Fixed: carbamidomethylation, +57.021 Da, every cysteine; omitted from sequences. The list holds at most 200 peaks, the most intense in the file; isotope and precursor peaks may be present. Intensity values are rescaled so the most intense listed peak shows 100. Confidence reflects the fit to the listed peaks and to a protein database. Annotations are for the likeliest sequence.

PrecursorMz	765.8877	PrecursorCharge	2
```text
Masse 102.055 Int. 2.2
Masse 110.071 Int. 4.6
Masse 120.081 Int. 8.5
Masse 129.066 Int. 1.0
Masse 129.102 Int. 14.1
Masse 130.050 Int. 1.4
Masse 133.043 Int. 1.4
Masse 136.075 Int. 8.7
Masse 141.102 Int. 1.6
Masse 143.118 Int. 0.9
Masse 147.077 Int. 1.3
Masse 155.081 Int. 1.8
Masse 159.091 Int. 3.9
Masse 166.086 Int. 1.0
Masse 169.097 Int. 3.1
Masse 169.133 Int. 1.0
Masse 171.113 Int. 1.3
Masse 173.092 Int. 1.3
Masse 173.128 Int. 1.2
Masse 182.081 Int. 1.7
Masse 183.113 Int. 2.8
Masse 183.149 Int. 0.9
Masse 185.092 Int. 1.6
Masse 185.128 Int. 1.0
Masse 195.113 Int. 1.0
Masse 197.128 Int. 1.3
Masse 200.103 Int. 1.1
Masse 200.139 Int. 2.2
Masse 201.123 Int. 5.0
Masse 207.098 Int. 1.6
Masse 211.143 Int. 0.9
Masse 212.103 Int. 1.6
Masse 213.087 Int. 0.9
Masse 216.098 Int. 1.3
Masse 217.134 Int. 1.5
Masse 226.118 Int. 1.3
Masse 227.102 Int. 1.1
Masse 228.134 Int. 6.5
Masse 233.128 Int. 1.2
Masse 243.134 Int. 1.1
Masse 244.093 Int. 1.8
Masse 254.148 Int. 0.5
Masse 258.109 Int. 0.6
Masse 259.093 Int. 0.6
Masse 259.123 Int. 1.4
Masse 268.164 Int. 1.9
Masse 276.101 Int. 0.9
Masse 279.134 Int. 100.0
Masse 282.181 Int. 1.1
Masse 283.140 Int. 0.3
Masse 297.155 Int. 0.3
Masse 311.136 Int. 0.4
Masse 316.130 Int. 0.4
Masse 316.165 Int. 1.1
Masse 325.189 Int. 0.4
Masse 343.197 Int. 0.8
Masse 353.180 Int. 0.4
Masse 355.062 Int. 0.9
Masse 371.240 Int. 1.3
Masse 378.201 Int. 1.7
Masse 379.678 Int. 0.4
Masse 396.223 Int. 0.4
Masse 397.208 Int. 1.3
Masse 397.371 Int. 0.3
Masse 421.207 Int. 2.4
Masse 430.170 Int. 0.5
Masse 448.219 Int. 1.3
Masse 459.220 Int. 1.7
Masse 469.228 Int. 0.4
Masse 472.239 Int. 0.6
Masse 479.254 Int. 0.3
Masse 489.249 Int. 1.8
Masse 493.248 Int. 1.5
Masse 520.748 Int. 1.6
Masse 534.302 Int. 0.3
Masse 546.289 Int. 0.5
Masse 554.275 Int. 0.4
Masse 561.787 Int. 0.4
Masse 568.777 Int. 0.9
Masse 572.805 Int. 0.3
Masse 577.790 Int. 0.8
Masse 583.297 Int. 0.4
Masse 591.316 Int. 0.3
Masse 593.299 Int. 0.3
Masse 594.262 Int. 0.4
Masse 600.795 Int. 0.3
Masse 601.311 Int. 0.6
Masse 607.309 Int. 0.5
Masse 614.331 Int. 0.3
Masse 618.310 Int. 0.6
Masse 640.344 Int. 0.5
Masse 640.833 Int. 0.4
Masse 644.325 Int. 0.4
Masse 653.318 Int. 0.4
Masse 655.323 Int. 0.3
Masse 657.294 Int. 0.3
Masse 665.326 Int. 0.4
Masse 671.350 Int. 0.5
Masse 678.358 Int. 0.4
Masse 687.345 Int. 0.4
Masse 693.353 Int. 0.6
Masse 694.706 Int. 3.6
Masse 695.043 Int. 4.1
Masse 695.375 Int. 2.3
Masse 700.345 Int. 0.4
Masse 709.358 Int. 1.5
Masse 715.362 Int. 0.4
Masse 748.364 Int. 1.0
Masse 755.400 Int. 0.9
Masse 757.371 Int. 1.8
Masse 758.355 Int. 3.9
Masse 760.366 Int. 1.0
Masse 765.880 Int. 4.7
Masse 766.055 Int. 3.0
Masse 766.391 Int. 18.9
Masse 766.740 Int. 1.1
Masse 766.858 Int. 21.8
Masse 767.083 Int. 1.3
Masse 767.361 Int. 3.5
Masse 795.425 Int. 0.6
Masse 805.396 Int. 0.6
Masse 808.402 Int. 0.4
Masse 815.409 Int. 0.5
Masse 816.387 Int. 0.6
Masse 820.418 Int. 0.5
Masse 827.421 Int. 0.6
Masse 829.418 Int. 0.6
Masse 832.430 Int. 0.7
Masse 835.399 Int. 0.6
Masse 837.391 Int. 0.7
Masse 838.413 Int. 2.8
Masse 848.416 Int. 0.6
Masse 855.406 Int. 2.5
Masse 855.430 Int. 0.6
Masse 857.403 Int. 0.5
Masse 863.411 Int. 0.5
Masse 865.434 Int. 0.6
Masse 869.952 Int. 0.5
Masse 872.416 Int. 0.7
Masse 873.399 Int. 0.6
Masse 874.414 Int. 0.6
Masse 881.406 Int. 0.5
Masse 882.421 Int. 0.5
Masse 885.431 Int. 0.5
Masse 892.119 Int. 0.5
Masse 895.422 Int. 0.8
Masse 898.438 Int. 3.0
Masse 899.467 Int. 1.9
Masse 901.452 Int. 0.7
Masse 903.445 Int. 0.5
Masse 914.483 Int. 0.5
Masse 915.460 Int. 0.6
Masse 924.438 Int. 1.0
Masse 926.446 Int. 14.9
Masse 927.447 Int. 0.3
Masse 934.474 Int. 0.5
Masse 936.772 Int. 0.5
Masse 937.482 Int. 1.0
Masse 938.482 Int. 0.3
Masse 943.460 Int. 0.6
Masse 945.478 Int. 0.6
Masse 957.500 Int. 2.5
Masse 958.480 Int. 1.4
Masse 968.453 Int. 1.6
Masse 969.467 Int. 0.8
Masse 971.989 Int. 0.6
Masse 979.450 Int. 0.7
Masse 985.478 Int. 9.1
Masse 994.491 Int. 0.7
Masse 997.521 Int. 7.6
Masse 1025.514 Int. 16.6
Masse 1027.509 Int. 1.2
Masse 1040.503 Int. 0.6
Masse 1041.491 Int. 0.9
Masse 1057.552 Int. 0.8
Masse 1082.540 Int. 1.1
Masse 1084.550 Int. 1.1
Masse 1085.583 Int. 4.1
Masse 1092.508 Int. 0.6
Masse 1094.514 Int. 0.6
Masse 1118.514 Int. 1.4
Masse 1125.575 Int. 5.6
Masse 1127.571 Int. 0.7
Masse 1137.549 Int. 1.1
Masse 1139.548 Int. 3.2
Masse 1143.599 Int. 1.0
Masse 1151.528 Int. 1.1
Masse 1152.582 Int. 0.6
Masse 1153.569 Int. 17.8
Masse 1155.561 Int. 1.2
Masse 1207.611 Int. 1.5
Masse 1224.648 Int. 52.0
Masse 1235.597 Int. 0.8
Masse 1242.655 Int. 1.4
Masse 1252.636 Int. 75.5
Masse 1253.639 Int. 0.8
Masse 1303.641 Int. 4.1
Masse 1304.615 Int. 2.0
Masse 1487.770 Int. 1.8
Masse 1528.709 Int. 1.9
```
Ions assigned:
mz,ion
279.134,y2
1252.636,b11
1224.648,a11
1153.569,b10
985.478,b8
136.075,imm(Y)
120.081,imm(F)
228.134,b2
1125.575,a10
1303.641,y11
758.355,int(PNNREF)
169.097,int(PA)
838.413,b7
102.055,imm(E)
200.139,a2
268.164,int(PAV)
757.371,precursor-NH3^2+
378.201,y3
182.081,y1
212.103,int(NP)
968.453,b8-NH3
141.102,int(PA-CO)
493.248,b8^2+
709.358,y12^2+
171.113,int(AV)
197.128,int(VP)
1082.540,b9
316.165,int(FPA)
169.133,int(VP-CO)
143.118,int(AV-CO)
568.777,b10-NH3^2+
1235.597,b11-NH3
1253.639,b11 M+1
618.310,b11-NH3^2+
693.353,y6
820.418,b7-H2O
546.289,y5
700.345,y12-H2O^2+
325.189,b3
Potential peptides: {"LNPNNREFPAVPY": 0.99}
Chemical formula: C70H103N19O20 | Calculated mass: 1529.7627 Da | Precursor mass error: -1.2 ppm | Bond coverage: 9 of 12 | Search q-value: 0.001 | Precursor neutral mass: 1529.761 Da | Order not shown by the fragments: N4-E7

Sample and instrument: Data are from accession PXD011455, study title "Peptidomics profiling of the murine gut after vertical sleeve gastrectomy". Species: Mus musculus. Sample details: extract: 80% acetonitrile supernatant, HLB solid phase extraction, reduced and alkylated peptides. Digestion: none; peptides measured without protease treatment. Recorded on Q Exactive.